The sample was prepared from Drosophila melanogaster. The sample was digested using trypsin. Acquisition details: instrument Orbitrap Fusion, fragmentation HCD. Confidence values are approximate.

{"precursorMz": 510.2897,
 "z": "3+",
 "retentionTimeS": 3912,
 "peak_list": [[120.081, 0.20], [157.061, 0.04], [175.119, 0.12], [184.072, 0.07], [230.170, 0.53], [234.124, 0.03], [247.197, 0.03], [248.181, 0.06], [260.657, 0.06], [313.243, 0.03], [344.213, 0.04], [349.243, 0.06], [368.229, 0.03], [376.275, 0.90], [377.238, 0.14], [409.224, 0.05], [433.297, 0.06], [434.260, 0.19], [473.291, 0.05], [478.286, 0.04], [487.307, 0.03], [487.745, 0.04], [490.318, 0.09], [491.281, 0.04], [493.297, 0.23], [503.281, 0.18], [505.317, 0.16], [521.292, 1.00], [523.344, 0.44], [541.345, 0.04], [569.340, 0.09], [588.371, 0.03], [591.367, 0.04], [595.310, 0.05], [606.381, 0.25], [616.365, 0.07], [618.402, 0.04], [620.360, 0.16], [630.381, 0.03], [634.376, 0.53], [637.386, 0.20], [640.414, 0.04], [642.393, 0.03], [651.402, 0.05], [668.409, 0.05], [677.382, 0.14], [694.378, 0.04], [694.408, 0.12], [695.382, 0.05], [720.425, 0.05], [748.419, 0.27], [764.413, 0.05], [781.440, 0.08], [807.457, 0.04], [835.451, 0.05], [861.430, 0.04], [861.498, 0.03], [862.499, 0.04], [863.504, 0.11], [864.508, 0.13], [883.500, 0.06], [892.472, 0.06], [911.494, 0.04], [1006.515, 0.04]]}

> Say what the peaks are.
y(1)+ at 376.275, y(2)+ at 523.344, y(3)+ at 637.386, y(4)+ at 694.408, y(5)+ at 781.440, b(1)+ at 377.238, b(2)+ at 434.260, b(3)+ at 521.292, b(4)+ at 634.376, b(5)+ at 748.419, b(6)+ at 835.451, b(7)+ at 892.472, b(8)+ at 1006.515, y(3)-NH3+ at 620.360, y(4)-NH3+ at 677.382, y(5)-NH3+ at 764.413, b(3)-H2O+ at 503.281, b(4)-H2O+ at 616.365, a(1)+ at 349.243, a(3)+ at 493.297, a(4)+ at 606.381, a(5)+ at 720.425, a(6)+ at 807.457, imm(F) at 120.081, intact tag at 230.170

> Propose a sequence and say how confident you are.
(tmt)-FGSINSGNFK(tmt) (confidence 99%)

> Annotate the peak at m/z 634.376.
m/z 634.376, ion b(4)+, the first 4 residues (FGSI), charge 1+.